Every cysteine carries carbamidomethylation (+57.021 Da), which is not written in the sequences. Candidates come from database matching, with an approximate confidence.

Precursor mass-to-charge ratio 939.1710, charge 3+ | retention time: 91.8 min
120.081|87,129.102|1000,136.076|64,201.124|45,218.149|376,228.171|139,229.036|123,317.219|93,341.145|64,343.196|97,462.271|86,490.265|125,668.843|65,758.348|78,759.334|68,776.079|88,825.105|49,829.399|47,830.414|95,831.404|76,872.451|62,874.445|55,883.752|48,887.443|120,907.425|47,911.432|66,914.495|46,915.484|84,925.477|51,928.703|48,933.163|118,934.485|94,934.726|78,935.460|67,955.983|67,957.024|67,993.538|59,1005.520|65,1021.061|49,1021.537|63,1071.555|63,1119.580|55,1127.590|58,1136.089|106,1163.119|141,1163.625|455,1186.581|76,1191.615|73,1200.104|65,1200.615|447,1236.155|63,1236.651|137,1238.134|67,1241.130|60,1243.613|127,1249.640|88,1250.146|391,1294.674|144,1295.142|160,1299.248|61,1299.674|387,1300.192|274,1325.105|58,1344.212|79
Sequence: KVDFPQDQLTALTGRIQ[+0.9840]EAGTEVVKA (0.75)
Fragment assignments: [(120.081, "imm(F)"), (201.124, "y2-NH3"), (218.149, "y2"), (228.171, "b2"), (317.219, "y3"), (341.145, "internal PQD"), (343.196, "b3"), (462.271, "a4"), (490.265, "b4"), (825.105, "y23^3+"), (830.414, "b7"), (933.163, "p-H2O^3+"), (957.024, "b17^2+"), (993.538, "y19^2+"), (1021.537, "b18^2+"), (1071.555, "b9"), (1127.590, "y11-H2O"), (1136.089, "b21^2+"), (1163.625, "y22^2+"), (1191.615, "b22-H2O^2+"), (1200.615, "b22^2+"), (1241.130, "b23-H2O^2+"), (1243.613, "b11"), (1250.146, "b23^2+"), (1294.674, "y24^2+"), (1299.674, "b24^2+"), (1344.212, "y25^2+")]

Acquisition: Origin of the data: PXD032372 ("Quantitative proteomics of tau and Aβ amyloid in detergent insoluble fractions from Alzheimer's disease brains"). The sample derives from Homo sapiens. Experimental condition: material: frontal cortex; clinical group: Alzheimer's disease. Cleavage enzyme: Lys-N. Acquisition details: instrument Orbitrap Eclipse, fragmentation HCD.